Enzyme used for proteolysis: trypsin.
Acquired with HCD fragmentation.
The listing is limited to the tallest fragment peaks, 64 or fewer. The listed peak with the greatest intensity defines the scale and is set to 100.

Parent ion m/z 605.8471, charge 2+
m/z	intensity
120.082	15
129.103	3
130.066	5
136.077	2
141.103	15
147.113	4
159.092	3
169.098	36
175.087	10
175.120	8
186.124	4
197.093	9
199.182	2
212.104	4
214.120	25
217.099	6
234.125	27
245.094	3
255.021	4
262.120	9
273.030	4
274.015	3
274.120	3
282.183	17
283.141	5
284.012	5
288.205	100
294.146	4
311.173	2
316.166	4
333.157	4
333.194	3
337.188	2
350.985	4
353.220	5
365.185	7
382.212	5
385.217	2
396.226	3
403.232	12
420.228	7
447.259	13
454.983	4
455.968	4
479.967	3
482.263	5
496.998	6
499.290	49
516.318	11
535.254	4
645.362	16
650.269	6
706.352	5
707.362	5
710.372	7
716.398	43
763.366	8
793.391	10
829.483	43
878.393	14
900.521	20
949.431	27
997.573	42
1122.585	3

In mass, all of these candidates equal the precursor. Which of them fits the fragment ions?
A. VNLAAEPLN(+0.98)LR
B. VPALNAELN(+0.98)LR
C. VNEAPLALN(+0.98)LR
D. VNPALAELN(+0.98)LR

Final answer: D, VNPALAELN(+0.98)LR. Matching b and y ions: 7 for A, 6 for B, 7 for C and 13 for D.

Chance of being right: 99%
Fragment matches: 175.120 y1+, 288.205 y2+, 403.232 y3+, 516.318 y4+, 645.362 y5+, 716.398 y6+, 829.483 y7+, 900.521 y8+, 997.573 y9+, 499.290 y9++, 214.120 b2+, 311.173 b3+, 382.212 b4+, 197.093 b2-NH3+, 294.146 b3-NH3+, 365.185 b4-NH3+, 186.124 a2+, 141.103 internal PA-CO, 169.098 internal PA, 212.104 internal NP, 282.183 internal PAL, 283.141 internal NPA, 353.220 internal PALA, 396.226 internal NPAL, 482.263 internal PALAE